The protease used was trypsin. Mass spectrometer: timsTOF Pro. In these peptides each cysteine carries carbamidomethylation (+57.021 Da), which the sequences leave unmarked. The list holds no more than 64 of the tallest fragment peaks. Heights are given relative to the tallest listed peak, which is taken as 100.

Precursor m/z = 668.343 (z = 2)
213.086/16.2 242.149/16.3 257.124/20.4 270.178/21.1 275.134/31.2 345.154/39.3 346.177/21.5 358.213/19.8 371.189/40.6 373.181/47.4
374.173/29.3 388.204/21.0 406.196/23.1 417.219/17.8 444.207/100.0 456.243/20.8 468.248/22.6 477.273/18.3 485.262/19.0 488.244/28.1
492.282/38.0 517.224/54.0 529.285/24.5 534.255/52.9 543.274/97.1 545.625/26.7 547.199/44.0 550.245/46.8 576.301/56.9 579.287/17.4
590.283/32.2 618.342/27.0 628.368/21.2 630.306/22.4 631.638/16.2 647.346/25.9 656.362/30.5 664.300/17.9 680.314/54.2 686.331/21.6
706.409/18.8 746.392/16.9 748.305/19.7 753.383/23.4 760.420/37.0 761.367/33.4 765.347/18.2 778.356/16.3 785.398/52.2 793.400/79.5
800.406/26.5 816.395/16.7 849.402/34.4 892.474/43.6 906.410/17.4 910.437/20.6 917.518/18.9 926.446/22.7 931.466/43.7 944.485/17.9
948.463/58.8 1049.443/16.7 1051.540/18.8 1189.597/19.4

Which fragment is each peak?
444.21 is b5, 543.27 is b6, 793.40 is y6, 948.46 is b9, 680.31 is y5, 534.26 is y4-17, 785.40 is b8, 892.47 is y7, 371.19 is y3-17, 275.13 is y2, 656.36 is b7, 406.20 is internal LEY, 270.18 is internal VAV, 257.12 is y2-18, 1189.60 is b11

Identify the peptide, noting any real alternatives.
* SGEVAVLEYLQQ (prob. 0.99)

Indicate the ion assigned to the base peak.
The ion observed at m/z 444.207 is b5. It represents the first 5 residues (SGEVA), charge 1+.

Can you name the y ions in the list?
y2, y5, y6 and y7.